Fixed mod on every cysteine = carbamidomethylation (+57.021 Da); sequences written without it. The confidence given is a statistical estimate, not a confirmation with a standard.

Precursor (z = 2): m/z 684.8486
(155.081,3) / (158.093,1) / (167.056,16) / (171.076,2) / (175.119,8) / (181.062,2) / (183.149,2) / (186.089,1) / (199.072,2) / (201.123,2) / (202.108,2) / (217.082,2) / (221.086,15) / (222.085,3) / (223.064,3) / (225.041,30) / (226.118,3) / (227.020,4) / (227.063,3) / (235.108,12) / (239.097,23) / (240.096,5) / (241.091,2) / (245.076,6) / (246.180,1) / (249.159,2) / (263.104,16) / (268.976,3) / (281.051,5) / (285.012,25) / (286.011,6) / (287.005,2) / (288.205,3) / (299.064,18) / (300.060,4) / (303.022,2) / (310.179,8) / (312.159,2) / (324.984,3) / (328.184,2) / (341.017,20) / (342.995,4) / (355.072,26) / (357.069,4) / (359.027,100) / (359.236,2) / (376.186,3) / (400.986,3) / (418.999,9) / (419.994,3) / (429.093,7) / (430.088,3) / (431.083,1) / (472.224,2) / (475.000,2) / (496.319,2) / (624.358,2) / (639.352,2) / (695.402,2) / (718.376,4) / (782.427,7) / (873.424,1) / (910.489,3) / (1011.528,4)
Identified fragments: 175.119 is y1; 288.205 is y2; 359.236 is y3; 624.358 is y5; 695.402 is y6; 782.427 is y7; 910.489 is y8; 1011.528 is y9; 245.076 is b2; 158.093 is y1-NH3; 227.063 is b2-H2O; 217.082 is a2
Assignment: EDITQSAQHALR, 90%
Modifications: none
Formula: C56H93N19O21
Precursor error: +2.4 ppm
Intensity explained: 9%
Source protein: Interleukin enhancer-binding factor 3 (ILF3, Q12906)
Protein positions: 312-323
Species: Homo sapiens
Neutral mass: 1367.683 Da
Order taken from the database: E1-D2, Q8-H9

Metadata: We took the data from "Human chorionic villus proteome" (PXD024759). The sample was prepared from Homo sapiens. Sample conditions: material: chorionic villus. The sample was digested using trypsin. Spectra were acquired on Q Exactive.